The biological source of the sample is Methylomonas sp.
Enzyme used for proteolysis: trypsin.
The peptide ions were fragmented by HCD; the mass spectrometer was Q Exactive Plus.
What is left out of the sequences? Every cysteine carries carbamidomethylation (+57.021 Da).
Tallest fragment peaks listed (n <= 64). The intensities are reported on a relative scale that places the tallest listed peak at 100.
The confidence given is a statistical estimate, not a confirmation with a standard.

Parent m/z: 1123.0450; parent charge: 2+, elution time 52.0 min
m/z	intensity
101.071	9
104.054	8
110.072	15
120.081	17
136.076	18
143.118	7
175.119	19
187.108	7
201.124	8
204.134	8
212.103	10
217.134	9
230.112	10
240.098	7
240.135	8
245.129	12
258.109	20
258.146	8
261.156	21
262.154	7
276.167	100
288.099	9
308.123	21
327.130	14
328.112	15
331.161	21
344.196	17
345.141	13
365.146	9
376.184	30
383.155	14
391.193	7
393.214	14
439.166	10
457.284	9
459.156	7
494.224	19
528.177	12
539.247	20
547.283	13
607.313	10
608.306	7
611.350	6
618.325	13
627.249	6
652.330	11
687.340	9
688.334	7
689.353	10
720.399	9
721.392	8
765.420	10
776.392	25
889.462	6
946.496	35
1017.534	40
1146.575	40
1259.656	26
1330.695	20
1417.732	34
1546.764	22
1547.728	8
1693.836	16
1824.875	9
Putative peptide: ISGYMFESALEAGLSAAGVDTR
Confidence in the match: high, 99%
Runners-up: none found
Molecular formula: C97H153N25O34S
Calculated monoisotopic mass: 2244.0732 Da
Matched intensity: 58%
Backbone bonds with an ion: 18 of 21
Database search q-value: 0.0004
Order not fixed by the main ion series: I1-S2, G13-L14, G18-V19
Marked peaks: 104.054 is immonium M, 120.081 is immonium F, 136.076 is immonium Y, 175.119 is y1, 201.124 is b2, 212.103 is int SAA-18, 230.112 is int SAA, 240.098 is int EAG-18, 240.135 is b3-18, 258.109 is int EAG, 258.146 is b3, 276.167 is y2, 308.123 is int SGY, 391.193 is y3, 439.166 is int SGYM, 547.283 is y5, 618.325 is y6, 689.353 is y7, 776.392 is y8, 946.496 is y10, 1017.534 is y11, 1146.575 is y12, 1259.656 is y13, 1330.695 is y14, 1417.732 is y15, 1546.764 is y16, 1693.836 is y17, 1824.875 is y18